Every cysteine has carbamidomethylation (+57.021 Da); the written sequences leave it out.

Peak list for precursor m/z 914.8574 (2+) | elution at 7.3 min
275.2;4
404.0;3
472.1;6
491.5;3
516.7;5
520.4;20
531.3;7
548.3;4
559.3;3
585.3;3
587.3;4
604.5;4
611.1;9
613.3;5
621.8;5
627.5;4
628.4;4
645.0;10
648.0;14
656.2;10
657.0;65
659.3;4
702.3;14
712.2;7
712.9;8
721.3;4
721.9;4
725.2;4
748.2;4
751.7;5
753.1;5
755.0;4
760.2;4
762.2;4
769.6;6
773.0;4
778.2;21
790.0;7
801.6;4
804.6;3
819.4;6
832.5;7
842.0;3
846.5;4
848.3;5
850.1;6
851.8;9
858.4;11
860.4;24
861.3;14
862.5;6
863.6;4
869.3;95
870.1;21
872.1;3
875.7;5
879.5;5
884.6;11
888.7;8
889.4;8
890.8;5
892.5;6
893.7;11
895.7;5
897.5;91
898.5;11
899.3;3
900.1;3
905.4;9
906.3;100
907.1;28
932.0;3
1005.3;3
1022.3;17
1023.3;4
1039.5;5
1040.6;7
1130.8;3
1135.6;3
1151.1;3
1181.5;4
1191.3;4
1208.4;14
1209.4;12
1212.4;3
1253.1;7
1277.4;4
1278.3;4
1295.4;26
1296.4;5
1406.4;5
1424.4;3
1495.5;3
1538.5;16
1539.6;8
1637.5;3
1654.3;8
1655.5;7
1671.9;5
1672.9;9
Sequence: LCNESGECCGNGCRR
P(correct): 99%
Modifications: only the fixed ones
Molecular formula: C65H109N27O27S4
Mass error: +7.3 ppm
Share of listed intensity explained: 36%
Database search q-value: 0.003
From protein: UPF0251 protein C8U37_10850 (C8U37_10850, A0A2T5IL03)
Taxon: Trichococcus patagoniensis
Observed mass: 1827.700 Da
Assignments: 520.4: y8²⁺; 531.3: y4-NH3; 548.3: y4; 587.3: b5-NH3; 648.0: y11-H2O²⁺; 657.0: y11²⁺; 702.3: y6-NH3; 778.2: y13²⁺; 858.4: y14²⁺; 879.5: y7; 906.3: p-H2O²⁺; 1022.3: y8-NH3; 1023.3: y8-NH3 M+1; 1039.5: y8; 1208.4: y10-NH3; 1209.4: y10-NH3 M+1; 1295.4: y11-NH3; 1296.4: y11-NH3 M+1; 1538.5: y13-NH3; 1539.6: y13-NH3 M+1; 1637.5: b14-NH3

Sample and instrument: Sample organism: Trichococcus patagoniensis. Experimental condition: strain: DSM 18806T; material: cells; treatment: growth at 0 °C; extract: French press lysate, in-gel tryptic digest; fraction: gel slice d. The digesting enzyme was trypsin. The instrument was LTQ Orbitrap, and the fragmentation method was CID. Low-resolution MS/MS; allow 0.5 m/z on fragment masses.